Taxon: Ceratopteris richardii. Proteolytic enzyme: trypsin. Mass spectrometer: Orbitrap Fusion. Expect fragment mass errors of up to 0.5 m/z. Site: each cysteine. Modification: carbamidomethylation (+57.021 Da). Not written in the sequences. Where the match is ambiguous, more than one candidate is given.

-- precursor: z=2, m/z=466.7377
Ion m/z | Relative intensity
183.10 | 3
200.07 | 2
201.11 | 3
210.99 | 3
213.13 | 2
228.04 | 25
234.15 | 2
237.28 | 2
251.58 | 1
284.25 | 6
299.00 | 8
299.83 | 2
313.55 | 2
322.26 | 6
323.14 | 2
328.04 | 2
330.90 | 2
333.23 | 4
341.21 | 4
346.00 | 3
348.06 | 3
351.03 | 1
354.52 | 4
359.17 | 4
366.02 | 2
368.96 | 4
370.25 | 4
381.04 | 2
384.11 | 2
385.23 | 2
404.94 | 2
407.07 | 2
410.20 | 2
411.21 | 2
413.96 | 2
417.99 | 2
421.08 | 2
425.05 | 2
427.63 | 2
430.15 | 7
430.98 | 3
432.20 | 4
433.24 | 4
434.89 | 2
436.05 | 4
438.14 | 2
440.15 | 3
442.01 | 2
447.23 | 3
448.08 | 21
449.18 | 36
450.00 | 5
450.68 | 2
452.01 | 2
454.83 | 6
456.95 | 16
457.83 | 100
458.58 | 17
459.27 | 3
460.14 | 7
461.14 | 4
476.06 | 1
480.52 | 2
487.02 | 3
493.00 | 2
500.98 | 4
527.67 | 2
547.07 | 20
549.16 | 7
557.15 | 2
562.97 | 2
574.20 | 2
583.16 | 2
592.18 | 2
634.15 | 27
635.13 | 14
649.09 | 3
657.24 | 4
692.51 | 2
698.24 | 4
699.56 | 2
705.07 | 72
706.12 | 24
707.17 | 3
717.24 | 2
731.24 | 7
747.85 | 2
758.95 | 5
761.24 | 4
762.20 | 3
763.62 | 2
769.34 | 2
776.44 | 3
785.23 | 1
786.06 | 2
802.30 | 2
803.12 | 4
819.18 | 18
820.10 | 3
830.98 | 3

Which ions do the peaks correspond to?
210.99 b2-NH3, 228.04 b2, 299.00 b3, 457.83 prec-H2O++, 547.07 y5, 634.15 y6, 635.13 y6 isotope, 657.24 b7, 705.07 y7, 706.12 y7 isotope, 819.18 y8, 820.10 y8 isotope

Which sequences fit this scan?
* LNASDVGEK: near certain

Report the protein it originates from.
Elongation factor P (KP509_24G041300, A0A8T2RU18), residues 142 to 150.

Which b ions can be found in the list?
b2, b3 and b7.

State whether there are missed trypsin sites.
No missed cleavages.

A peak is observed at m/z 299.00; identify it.
Identity of m/z 299.00: b3 - the first 3 residues (LNA), charge 1+.